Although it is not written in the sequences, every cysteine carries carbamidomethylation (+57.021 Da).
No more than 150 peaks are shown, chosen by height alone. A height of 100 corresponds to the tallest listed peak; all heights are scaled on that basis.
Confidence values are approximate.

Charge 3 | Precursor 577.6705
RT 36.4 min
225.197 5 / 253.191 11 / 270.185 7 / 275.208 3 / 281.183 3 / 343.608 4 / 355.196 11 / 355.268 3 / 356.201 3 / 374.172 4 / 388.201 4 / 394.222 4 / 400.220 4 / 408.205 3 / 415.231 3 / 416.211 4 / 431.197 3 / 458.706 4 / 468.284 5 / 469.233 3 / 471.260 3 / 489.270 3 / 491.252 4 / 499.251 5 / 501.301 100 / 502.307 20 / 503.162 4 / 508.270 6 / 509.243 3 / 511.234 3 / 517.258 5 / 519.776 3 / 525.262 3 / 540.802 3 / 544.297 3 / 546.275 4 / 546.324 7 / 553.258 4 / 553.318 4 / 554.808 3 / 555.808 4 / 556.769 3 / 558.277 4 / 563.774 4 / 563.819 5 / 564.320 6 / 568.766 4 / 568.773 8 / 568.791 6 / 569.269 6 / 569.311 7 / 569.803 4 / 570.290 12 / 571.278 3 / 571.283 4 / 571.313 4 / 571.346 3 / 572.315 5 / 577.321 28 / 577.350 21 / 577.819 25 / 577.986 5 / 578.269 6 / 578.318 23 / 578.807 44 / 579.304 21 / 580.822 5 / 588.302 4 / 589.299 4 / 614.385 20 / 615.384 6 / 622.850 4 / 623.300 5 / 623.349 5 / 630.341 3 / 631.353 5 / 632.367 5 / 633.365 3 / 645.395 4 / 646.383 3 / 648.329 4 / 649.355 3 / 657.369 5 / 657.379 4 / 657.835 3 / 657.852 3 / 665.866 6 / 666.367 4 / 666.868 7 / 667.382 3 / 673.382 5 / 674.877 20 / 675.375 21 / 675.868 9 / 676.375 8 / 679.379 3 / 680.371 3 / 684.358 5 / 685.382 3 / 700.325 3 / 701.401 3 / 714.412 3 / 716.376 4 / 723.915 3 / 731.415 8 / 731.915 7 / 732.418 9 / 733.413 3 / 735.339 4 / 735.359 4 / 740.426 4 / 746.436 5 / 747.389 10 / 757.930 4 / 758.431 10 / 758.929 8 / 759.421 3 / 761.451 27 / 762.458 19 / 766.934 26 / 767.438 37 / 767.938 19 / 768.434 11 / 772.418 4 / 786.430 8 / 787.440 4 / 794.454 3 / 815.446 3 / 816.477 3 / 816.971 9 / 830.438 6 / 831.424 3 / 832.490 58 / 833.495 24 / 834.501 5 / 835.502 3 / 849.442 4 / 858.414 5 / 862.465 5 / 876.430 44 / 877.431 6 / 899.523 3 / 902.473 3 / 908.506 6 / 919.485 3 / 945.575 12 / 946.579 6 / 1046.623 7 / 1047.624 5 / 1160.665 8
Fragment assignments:
y2: 275.208
y4: 501.301
y5: 614.385
y6: 761.451
y7: 832.490
y8: 945.575
y9: 1046.623
y10: 1160.665
y11++: 631.353
y12++: 674.877
y13++: 731.415
y14++: 766.934
y15++: 816.477
b3: 270.185
b6: 571.346
b7: 685.382
b8: 786.430
b9: 899.523
y10-NH3++: 572.315
y11-NH3++: 622.850
y12-H2O++: 665.866
y14-H2O++: 757.930
y14-NH3++: 758.431
b7-H2O: 667.382
int(PEK): 355.196
int(NTLA): 400.220
int(LSTN): 416.211
int(PEK) isotope: 356.201
y4 isotope: 502.307
y5 isotope: 615.384
y11-NH3++ isotope: 623.349
y12-H2O++ isotope: 666.367
y12++ isotope: 675.375
y13++ isotope: 731.915
y13++ 2nd isotope: 732.418
y14-NH3++ isotope: 758.929
y6 isotope: 762.458
y14++ isotope: 767.438
y14++ 2nd isotope: 767.938
y14++ 3rd isotope: 768.434
b8 isotope: 787.440
y7 isotope: 833.495
y7 2nd isotope: 834.501
y7 3rd isotope: 835.502
y8 isotope: 946.579
y9 isotope: 1047.624
Proposed peptide: VVALSTNTLAFIPEKK 0.99
PTMs: none | Theoretical neutral mass: 1729.9978 Da | Bonds covered: 13 of 15 | Measured neutral mass: 1729.990 Da | Residues whose order the peaks leave open: P13-E14

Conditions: The sample comes from Flavobacterium sp. F52. The sample: strain: DSM2064 (UW101); material: whole cells; medium: minimal A medium with xyloglucan. Proteolysis was carried out with trypsin. The data come from Orbitrap Fusion.